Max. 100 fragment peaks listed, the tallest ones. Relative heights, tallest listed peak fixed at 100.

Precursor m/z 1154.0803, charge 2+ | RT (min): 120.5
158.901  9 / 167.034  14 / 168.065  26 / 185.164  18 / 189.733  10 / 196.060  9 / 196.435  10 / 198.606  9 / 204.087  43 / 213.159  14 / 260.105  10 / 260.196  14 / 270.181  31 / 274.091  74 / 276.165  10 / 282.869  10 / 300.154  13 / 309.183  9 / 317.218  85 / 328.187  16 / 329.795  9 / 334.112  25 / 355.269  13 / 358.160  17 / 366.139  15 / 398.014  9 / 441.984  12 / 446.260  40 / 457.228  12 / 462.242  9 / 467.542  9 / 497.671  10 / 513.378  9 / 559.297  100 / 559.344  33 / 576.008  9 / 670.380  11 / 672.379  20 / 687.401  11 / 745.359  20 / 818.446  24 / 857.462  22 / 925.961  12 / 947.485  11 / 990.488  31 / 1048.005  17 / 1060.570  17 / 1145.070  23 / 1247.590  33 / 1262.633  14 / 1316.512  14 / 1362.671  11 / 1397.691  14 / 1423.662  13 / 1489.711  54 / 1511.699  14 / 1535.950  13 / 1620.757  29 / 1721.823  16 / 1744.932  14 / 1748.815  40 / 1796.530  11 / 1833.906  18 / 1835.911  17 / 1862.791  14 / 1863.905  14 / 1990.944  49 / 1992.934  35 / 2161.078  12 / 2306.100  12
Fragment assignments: 260.196 y2 +LK, 317.218 y3 +G, 446.260 y4 +E, 559.344 y5 +I, 687.401 y6 +Q, 818.446 y7 +M, 947.485 y8 +E, 1060.570 y9 +L, 1262.633 y11 +SD, 925.961 y16^2, 990.488 y17^2 +E, 1048.005 y18^2 +D, 213.159 b2 +VL, 328.187 b3 +D, 457.228 b4 +E, 1247.590 b11, 1489.711 b13 +LE, 745.359 b13^2, 1620.757 b14 +M, 1748.815 b15 +Q, 1990.944 b17 +IE, 670.380 y6-17, 1833.906 y16-17, 185.164 a2, 1145.070 p-18^2, 260.105 MQ internal, 300.154 IEG internal, 358.160 LDE internal
Peptide call: VLDELTMSRSDLEMQIEGLK (0.99)
Molecular formula: C97H167N25O35S2 | Calculated monoisotopic mass: 2306.1498 Da | Mass error: -1.6 ppm | Matched intensity: 48% | Bonds covered: 12 of 19 | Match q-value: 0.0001 | Precursor neutral mass: 2306.146 Da | Residues the ladder does not order: V1-L2, L5-R9, S10-D11, L19-K20

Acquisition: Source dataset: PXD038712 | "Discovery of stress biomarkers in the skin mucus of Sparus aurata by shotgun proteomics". Sample: Sparus aurata. Sample conditions: material: skin mucus; treatment: hypoxia. The enzyme used for digestion was trypsin. MS instrument: Q Exactive.